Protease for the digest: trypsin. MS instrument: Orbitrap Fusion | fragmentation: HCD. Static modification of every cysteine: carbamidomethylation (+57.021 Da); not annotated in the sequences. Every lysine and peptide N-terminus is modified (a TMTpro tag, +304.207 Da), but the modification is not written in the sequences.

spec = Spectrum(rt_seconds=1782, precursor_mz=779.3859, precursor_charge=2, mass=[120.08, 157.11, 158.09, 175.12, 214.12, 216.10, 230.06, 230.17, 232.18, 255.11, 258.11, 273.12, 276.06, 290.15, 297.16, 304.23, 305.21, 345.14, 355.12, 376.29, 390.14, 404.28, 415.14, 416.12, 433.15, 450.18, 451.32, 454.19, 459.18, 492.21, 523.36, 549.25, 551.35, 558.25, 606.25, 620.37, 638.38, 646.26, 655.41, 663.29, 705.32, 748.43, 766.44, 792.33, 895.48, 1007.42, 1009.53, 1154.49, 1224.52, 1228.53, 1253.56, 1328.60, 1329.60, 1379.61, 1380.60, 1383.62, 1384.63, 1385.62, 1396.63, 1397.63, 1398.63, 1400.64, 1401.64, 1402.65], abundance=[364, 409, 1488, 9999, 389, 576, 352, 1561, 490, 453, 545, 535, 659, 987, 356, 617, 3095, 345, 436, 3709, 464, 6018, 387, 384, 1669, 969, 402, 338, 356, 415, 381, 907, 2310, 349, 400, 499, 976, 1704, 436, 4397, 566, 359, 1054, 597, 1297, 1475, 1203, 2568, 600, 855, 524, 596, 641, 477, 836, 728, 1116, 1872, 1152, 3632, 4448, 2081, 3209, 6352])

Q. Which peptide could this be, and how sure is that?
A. VFSQENVCDR
Confidence in the match: firm

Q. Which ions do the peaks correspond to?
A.
175.12	y1
404.28	b1
663.29	y5
376.29	a1
305.21	tag ion
1154.49	y9
551.35	b2
646.26	y5-NH3
433.15	y3-NH3
158.09	y1-NH3
1007.42	y8
895.48	b5
1009.53	b6
766.44	b4
290.15	y2
638.38	b3
450.18	y3
549.25	y4
276.06	int CD
792.33	y6
216.10	int SQ
258.11	int QE
273.12	y2-NH3
620.37	b3-H2O
492.21	int FSQE
157.11	y1-H2O
214.12	int NV
523.36	a2
120.08	F immonium
748.43	b4-H2O
459.18	int SQEN
345.14	int SQE

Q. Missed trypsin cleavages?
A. Zero.

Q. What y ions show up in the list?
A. y1, y2, y3, y4, y5, y6, y8 and y9.

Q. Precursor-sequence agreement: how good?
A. The calculated value is m/z 779.3862, and the resulting error is -0.3 ppm.

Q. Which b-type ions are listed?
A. b1, b2, b3, b4, b5 and b6.